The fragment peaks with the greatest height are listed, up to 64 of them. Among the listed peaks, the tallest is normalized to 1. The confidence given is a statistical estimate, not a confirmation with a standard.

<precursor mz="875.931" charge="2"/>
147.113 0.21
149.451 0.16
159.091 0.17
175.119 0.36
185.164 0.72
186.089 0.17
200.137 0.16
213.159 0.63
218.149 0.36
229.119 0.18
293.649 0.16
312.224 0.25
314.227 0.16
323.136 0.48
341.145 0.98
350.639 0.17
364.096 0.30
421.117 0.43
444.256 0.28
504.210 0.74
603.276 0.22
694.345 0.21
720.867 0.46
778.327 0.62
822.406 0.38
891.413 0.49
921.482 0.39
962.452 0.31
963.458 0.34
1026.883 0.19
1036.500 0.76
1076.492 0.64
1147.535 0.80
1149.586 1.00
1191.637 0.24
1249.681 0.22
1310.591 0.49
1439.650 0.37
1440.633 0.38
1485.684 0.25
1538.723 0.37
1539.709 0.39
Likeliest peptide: LVVEYANAIC[Carbamidomethyl]QWER, probability 0.99
Modified residues: carbamidomethylation on C10
Explained intensity: 37%
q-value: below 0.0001
From protein: Monoacylglycerol lipase ABHD2 (ABHD2, P08910)
Fragment ions: 159.091 is W immonium, 175.119 is y1, 185.164 is a2, 213.159 is b2, 312.224 is b3, 778.327 is y5, 891.413 is y6, 962.452 is y7, 963.458 is y7 isotope, 1076.492 is y8, 1147.535 is y9, 1310.591 is y10, 1439.650 is y11

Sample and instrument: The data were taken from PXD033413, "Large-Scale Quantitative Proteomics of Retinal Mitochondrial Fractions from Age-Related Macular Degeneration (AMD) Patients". The sample material stems from Homo sapiens. Sample conditions: material: retinal pigment epithelium, organelle-enriched fraction; clinical group: early AMD (Minnesota Grading System stage 2). Proteins were digested with trypsin. Spectra were acquired on Orbitrap Fusion Lumos.